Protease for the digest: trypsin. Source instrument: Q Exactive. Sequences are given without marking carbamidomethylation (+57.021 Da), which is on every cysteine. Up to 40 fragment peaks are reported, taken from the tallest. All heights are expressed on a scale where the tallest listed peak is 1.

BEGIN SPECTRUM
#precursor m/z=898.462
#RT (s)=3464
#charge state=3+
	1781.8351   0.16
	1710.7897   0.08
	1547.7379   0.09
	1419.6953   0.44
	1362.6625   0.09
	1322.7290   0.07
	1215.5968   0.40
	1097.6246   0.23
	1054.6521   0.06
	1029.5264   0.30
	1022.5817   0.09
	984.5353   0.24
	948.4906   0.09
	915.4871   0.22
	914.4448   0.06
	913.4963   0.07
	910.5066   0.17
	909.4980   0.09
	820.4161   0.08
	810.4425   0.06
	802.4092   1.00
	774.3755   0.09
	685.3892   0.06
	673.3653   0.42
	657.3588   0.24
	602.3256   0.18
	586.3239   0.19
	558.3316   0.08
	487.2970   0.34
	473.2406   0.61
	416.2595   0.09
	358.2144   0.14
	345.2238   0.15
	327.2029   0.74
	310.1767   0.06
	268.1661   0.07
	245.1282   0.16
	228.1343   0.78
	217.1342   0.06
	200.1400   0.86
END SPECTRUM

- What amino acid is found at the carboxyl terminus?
  Arginine (R).

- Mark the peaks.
  345.2238 -> y3, 416.2595 -> y4, 487.2970 -> y5, 602.3256 -> y6, 673.3653 -> y7, 802.4092 -> y8, 915.4871 -> y9, 1029.5264 -> y10, 1215.5968 -> y12, 1362.6625 -> y13, 1419.6953 -> y14, 1547.7379 -> y15, 774.3755 -> y15^2, 1710.7897 -> y16, 1781.8351 -> y17, 228.1343 -> b2, 327.2029 -> b3, 310.1767 -> b3-17, 200.1400 -> a2, 217.1342 -> int PF-28, 245.1282 -> int PF, 358.2144 -> int PFL, 473.2406 -> int PFLD, 586.3239 -> int PFLDI, 657.3588 -> int PFLDIA

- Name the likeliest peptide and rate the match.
  NLVPFLDIAYQGFGENIEADAAAVR
Match confidence: confident
Competing matches: none found

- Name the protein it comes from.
  Aminotransferase (VL15_23645, A0A0J5ZLI3, Burkholderia cepacia), residues 207 to 231.

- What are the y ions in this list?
  y3, y4, y5, y6, y7, y8, y9, y10, y12, y13, y14, y15, y16 and y17.

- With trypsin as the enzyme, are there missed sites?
  None.

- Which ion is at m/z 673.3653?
  That peak, m/z 673.3653, is y7: the last 7 residues (ADAAAVR), charge 1+.